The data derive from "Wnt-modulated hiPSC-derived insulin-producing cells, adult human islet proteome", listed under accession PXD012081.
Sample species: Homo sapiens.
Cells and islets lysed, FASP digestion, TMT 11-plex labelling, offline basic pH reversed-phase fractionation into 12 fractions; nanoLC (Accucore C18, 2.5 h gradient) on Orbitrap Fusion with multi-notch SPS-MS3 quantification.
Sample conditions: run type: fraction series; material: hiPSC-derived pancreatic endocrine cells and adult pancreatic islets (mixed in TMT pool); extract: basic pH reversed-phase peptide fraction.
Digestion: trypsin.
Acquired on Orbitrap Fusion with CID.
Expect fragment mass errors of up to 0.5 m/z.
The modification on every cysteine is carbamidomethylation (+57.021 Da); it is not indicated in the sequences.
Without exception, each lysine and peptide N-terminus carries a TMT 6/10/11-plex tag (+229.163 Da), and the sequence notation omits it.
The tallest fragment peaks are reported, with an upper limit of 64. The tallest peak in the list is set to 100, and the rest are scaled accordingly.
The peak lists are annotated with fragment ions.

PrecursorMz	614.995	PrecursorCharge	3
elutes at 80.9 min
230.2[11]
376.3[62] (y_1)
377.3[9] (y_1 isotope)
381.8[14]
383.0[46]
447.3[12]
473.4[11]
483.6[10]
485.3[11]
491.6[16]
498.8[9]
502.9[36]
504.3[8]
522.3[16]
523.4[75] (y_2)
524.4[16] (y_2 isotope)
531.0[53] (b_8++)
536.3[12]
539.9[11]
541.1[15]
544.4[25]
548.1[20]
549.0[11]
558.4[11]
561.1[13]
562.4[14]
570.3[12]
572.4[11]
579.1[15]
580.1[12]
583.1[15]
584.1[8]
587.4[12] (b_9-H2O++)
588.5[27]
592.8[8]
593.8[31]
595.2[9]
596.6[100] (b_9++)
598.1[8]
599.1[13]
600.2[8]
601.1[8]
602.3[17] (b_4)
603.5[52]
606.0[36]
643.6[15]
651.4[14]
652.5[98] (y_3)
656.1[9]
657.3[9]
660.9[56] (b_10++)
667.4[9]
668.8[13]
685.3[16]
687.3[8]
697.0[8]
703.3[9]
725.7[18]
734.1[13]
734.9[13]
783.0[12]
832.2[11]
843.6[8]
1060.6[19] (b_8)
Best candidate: TGTLTENNMEFK
Confidence: 0.99
PTMs: only the fixed ones
Chemical formula: C74[13C]8H133N17[15N]2O26S
Theoretical neutral mass: 1841.9599 Da
Explained intensity: 39%
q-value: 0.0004
Source protein: Phospholipid-transporting ATPase IH (ATP11A, P98196)
Organism: Homo sapiens
Measured neutral mass: 1841.963 Da